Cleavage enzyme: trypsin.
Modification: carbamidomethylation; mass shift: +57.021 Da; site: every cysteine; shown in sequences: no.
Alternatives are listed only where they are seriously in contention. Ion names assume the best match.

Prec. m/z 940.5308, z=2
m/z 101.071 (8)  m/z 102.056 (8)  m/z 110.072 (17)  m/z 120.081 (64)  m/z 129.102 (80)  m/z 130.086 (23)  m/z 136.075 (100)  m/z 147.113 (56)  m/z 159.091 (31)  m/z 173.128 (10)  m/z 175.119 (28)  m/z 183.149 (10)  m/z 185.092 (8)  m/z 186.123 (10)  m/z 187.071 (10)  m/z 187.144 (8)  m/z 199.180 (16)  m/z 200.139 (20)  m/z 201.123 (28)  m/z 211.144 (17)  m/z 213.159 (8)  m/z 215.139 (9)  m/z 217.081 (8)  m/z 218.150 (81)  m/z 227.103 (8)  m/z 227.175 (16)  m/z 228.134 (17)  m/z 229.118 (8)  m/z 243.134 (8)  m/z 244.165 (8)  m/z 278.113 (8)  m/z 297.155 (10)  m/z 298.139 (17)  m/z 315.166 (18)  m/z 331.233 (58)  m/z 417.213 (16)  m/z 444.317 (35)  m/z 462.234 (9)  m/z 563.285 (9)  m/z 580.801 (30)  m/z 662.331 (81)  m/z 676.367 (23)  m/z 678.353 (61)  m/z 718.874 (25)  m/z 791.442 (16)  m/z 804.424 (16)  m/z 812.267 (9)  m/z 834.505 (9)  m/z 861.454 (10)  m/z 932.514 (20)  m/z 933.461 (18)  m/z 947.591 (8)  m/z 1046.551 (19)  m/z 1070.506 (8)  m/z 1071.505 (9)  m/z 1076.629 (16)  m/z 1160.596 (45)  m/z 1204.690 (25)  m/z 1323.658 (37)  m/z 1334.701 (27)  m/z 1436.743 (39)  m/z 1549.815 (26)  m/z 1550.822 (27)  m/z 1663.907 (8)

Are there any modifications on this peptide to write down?
None.

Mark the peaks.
{"y1": 147.113, "y2": 218.150, "y3": 331.233, "y4": 444.317, "y7": 834.505, "y8": 947.591, "y9": 1076.629, "y10": 1204.690, "b2": 186.123, "b3": 315.166, "b4": 462.234, "b5": 563.285, "b6": 676.367, "b7": 804.424, "b8": 933.461, "b9": 1046.551, "b10": 1160.596, "b10++": 580.801, "b11": 1323.658, "b11++": 662.331, "b12": 1436.743, "b12++": 718.874, "b13": 1549.815, "y1-H2O": 129.102, "y1-NH3": 130.086, "y2-H2O": 200.139, "y2-NH3": 201.123, "b3-H2O": 297.155, "b3-NH3": 298.139, "internal-GE": 187.071, "internal-TI-CO": 187.144, "internal-LL-CO": 199.180, "internal-TI": 215.139, "internal-LL": 227.175, "internal-LN": 228.134, "internal-EL": 243.134, "internal-NY": 278.113, "immonium Q": 101.071, "immonium E": 102.056, "immonium F": 120.081, "immonium Y": 136.075, "b13 13C": 1550.822}

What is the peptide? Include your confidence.
KGEFTIQELNYLLIAK
Posterior probability: 99%

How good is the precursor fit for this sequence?
Computed m/z 940.5300, giving +0.8 ppm error.

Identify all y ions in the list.
y1, y2, y3, y4, y7, y8, y9 and y10.

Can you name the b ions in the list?
b2, b3, b4, b5, b6, b7, b8, b9, b10, b11, b12 and b13.